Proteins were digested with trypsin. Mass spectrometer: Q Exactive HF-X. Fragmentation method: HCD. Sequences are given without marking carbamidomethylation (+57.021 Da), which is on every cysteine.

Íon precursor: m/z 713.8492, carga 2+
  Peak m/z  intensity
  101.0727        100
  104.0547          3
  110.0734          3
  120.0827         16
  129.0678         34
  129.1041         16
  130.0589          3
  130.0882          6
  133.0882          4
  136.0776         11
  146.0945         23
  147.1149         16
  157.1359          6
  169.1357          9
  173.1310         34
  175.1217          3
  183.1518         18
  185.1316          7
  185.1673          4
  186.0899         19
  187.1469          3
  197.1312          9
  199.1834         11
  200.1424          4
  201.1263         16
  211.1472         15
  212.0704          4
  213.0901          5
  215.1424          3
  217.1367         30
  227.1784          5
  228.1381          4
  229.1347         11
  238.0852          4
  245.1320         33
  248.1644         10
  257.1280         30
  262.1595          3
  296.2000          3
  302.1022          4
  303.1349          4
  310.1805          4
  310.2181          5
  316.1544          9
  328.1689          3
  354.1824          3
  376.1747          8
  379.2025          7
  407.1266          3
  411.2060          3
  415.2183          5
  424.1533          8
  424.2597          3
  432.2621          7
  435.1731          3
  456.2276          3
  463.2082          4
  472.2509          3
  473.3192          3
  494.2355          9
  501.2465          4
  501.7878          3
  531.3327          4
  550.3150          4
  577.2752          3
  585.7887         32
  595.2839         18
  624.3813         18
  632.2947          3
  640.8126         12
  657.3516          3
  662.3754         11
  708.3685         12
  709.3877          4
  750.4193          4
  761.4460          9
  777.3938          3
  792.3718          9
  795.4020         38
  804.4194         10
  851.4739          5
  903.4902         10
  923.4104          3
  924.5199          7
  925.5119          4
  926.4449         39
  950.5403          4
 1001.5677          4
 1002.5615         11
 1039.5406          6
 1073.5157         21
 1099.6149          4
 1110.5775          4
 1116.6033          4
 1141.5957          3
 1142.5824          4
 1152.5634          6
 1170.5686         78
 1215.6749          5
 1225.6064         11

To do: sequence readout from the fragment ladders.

Precursor m/z = 713.8492, charge = 2+, neutral mass = 1425.684 Da.

y ladder as read from the C-terminus, with water plus a proton (19.018) as the base:
y1 147.1149: +128.0971 = K
y2 248.1644: +101.0495 = T
y3 379.2025: +131.0381 = M
y4 494.2355: +115.0330 = D
y5 595.2839: +101.0484 = T
y6 708.3685: +113.0846 = L/I
y7 795.4020: +87.0335 = S
y8 926.4449: +131.0429 = M
y9 1073.5157: +147.0708 = F
y10 1170.5686: +97.0529 = P
From the last y ion to the intact peptide (MH+): 256.12 = a mass that would fit Q + Q

From the N-terminus, the b series, with one proton (1.007) as its origin:
b(n) 129.0678: +128.0605 = a gap, perhaps Q, or A + G
b(n) 257.1280: +128.0602 = Q
b(n) 354.1824: +97.0544 = P
b(n) 632.2947: +278.1123 = a gap, perhaps F + M

Result: [gap 128.0605]QPFMSLTDMTK, incomplete where a mass is shown. Each L may be isoleucine.

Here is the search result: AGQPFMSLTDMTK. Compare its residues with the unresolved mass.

AG accounts for the 128.0605 gap (calc. 128.059).
Peptide mass: 1425.663 Da (calculated).

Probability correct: 99%
Ion assignments:
ion	m/z
a2	101.07
y10	1170.57
y8	926.44
y7	795.40
b2	129.07
PF internal	245.13
y10^2+	585.79
PF-28 internal	217.14
b3	257.13
y9	1073.52
GQ internal	186.09
y5	595.28
Imm-F	120.08
y1	147.11
y1-18	129.10
y6	708.37
y11-18^2+	640.81
a3	229.13
y2	248.16
LT-18 internal	197.13
y4	494.24
PFM internal	376.17
y3	379.20
y10-18	1152.56
y1-17	130.09
PFMS internal	463.21
b4	354.18
b6	632.29
y7-18	777.39
LT internal	215.14
y5-18	577.28
Imm-M	104.05
LT-28 internal	187.15
Apparently also in the isolation window: SIDADYVMVTVGR, charge 2, m/z 713.36; its peaks: y1 175.12, b2 201.13, b3 316.15, y4 432.26, y5 531.33, y6 662.38, y7 761.45, y9 1039.54, y10 1110.58, y11 1225.61